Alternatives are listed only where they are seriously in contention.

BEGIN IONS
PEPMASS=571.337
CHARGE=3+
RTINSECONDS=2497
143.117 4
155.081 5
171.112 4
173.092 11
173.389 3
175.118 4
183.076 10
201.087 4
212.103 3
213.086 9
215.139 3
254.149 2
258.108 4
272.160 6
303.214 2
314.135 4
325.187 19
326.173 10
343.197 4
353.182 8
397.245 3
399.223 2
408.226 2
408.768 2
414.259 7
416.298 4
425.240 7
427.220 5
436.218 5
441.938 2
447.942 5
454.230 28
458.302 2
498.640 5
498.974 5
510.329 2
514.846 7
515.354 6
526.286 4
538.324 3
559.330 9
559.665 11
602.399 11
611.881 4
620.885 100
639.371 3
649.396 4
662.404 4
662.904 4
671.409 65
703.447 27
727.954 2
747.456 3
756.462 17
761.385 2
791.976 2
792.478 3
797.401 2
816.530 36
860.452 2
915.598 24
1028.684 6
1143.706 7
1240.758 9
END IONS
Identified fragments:
| m/z | ion |
|---|---|
| 143.117 | internal-GL-CO |
| 171.112 | internal-GL |
| 173.092 | a2 |
| 175.118 | y1 |
| 183.076 | b2-H2O |
| 201.087 | b2 |
| 213.086 | internal-PD |
| 215.139 | internal-LT |
| 254.149 | internal-GLT-H2O |
| 258.108 | b3 |
| 272.160 | internal-GLT |
| 303.214 | y2 |
| 314.135 | internal-TPD |
| 326.173 | internal-PDI |
| 343.197 | internal-AGLT |
| 353.182 | b4-H2O |
| 408.768 | y7²⁺ |
| 416.298 | y3 |
| 425.240 | internal-PDIV |
| 427.220 | internal-LTPD |
| 454.230 | b5-H2O |
| 458.302 | y8²⁺ |
| 514.846 | y9²⁺ |
| 538.324 | internal-PDIVL |
| 602.399 | y5 |
| 611.881 | y11-H2O²⁺ |
| 620.885 | y11²⁺ |
| 639.371 | internal-PDIVLT |
| 662.404 | y12-H2O²⁺ |
| 662.904 | y12-H2O²⁺+i |
| 671.409 | y12²⁺ |
| 703.447 | y6 |
| 727.954 | y13²⁺ |
| 747.456 | y14-H2O²⁺ |
| 756.462 | y14²⁺ |
| 791.976 | y15²⁺ |
| 792.478 | y15²⁺+i |
| 797.401 | b8 |
| 816.530 | y7 |
| 915.598 | y8 |
| 1028.684 | y9 |
| 1143.706 | y10 |
| 1240.758 | y11 |
Sequence: EAGLTPDIVLTSVLKR, confident, 99%
Modifications: none; Formula: C76H134N20O24; Monoisotopic mass: 1710.9880 Da; Share of listed intensity explained: 82%; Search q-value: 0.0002; From protein: 2,3-bisphosphoglycerate-dependent phosphoglycerate mutase (gpmA, A0A0D8FVC7); Taxon: Ferrimicrobium acidiphilum

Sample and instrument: The sample was sourced from Ferrimicrobium acidiphilum DSM 19497. Sample conditions: run type: fraction series; strain: DSM 19497; material: cells; fraction: basic reverse phase fraction 03. Digestion enzyme: trypsin. Fragmentation: HCD; instrument: Orbitrap Fusion.